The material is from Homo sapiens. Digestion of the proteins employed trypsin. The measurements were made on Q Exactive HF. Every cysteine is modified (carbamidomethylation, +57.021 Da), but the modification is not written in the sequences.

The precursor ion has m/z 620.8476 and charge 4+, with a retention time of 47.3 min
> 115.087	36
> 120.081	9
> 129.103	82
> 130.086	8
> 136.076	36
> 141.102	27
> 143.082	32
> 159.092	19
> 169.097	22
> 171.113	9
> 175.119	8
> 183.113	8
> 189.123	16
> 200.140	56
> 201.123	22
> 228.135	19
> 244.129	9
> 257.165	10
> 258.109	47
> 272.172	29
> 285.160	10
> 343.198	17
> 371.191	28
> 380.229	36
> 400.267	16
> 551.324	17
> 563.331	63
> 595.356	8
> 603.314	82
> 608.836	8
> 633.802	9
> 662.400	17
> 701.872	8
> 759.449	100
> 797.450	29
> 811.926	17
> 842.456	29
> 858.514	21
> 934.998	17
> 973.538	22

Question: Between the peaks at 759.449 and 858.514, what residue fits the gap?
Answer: The peaks are 99.065 apart, matching valine (V) with residue mass 99.068.

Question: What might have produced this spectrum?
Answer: AADIIKGQPALWDKDVPVYKPR, confident

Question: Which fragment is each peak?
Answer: [(759.449, "y6"), (563.331, "y4"), (258.109, "b3"), (136.076, "immonium Y"), (115.087, "a2"), (380.229, "y6 2+"), (143.082, "b2"), (797.450, "b8"), (842.456, "y14 2+"), (272.172, "y2"), (371.191, "b4"), (141.102, "PA-CO internal"), (973.538, "y8"), (169.097, "PA internal"), (858.514, "y7"), (159.092, "immonium W"), (934.998, "y16 2+"), (662.400, "y5"), (811.926, "b15 2+"), (343.198, "a4"), (551.324, "y9 2+"), (400.267, "y3"), (244.129, "DK internal"), (701.872, "y11 2+"), (595.356, "b6-NH3"), (175.119, "y1"), (608.836, "y10 2+")]